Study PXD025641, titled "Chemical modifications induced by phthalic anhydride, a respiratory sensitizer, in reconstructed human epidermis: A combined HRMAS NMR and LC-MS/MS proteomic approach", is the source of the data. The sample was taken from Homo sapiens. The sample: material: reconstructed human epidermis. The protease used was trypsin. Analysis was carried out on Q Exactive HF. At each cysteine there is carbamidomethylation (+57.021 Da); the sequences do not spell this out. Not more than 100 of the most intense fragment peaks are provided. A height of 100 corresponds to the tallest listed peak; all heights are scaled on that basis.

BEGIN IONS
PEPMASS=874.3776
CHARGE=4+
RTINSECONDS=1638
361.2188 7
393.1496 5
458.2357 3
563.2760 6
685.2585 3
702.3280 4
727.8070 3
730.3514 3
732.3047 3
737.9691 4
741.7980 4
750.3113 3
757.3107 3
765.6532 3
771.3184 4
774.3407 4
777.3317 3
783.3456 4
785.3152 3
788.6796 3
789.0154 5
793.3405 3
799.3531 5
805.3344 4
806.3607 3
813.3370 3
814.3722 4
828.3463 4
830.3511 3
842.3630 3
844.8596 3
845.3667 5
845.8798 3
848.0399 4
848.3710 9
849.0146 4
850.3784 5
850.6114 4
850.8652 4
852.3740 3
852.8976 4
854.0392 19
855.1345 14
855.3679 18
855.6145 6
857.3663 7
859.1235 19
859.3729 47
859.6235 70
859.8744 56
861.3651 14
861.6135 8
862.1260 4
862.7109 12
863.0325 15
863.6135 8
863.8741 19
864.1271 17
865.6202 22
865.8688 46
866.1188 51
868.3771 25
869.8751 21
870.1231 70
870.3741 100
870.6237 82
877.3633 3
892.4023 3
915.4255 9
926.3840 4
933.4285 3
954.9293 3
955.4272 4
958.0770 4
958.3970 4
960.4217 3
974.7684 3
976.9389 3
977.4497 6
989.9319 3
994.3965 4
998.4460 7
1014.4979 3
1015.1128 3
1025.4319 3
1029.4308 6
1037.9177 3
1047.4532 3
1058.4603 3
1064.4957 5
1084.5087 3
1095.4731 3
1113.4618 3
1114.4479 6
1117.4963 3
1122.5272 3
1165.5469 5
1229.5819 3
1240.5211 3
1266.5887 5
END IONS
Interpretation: QGSHYEQSVDSSGHSGSHHSHTTSQER[+0.9840]SDVSR [40%]
Peaks accounted for:
361.22 y3
393.15 b4-NH3
458.24 y4-H2O
563.28 y5
685.26 b6-NH3
702.33 y12++
741.80 b14-NH3++
750.31 b14++
777.33 b22+++
785.32 b15-NH3++
788.68 y22+++
789.02 y22+++ 13C
813.34 b16-H2O++
814.37 y14++
830.35 b7
842.36 y31++++
869.88 precursor-H2O++++
870.12 precursor-NH3++++
870.37 precursor-NH3++++ 13C
870.62 precursor-NH3++++ 13C2
954.93 y17++
955.43 y17++ 13C
974.77 y27+++
989.93 y18-NH3++
994.40 b19-NH3++
998.45 y18++
1037.92 b20-NH3++
1058.46 y19-NH3++
1064.50 y9
1095.47 y20++
1113.46 b10-H2O
1114.45 b10-NH3
1165.55 y10
1266.59 y11